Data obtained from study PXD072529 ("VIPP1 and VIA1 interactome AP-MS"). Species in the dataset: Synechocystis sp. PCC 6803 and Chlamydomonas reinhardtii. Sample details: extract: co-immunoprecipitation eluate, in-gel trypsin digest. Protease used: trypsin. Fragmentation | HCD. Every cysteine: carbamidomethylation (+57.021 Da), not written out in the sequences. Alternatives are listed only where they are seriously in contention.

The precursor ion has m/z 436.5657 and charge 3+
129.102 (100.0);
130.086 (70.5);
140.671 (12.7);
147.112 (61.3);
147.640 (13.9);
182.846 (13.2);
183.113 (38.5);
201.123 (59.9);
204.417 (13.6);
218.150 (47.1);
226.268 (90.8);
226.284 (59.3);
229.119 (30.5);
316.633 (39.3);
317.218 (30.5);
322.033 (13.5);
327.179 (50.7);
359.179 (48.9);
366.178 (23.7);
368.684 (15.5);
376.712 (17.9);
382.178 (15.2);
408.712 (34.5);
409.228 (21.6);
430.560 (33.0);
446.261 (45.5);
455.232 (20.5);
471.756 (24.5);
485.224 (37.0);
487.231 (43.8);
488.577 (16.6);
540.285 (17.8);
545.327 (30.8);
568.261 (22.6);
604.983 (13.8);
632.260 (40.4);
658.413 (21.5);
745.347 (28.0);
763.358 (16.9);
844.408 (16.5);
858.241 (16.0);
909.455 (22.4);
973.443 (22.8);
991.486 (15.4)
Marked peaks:
mz,ion
129.102,y1-H2O+
130.086,y1-NH3+
147.112,y1+
201.123,a2+
218.150,y2+
229.119,b2+
316.633,b5-H2O++
317.218,y3+
366.178,b3+
382.178,b6++
430.560,prec-H2O+++
446.261,y4+
471.756,y8++
485.224,b4-H2O+
487.231,b8-H2O++
540.285,y9++
545.327,y5+
632.260,b5-H2O+
658.413,y6+
745.347,b6-H2O+
763.358,b6+
844.408,b7-H2O+
973.443,b8-H2O+
Top hit: EVHHM(ox)LVEVAK [confident]
Monoisotopic mass: 1306.6704 Da | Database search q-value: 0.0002 | Residues the ladder does not order: E1-V2, H4-M5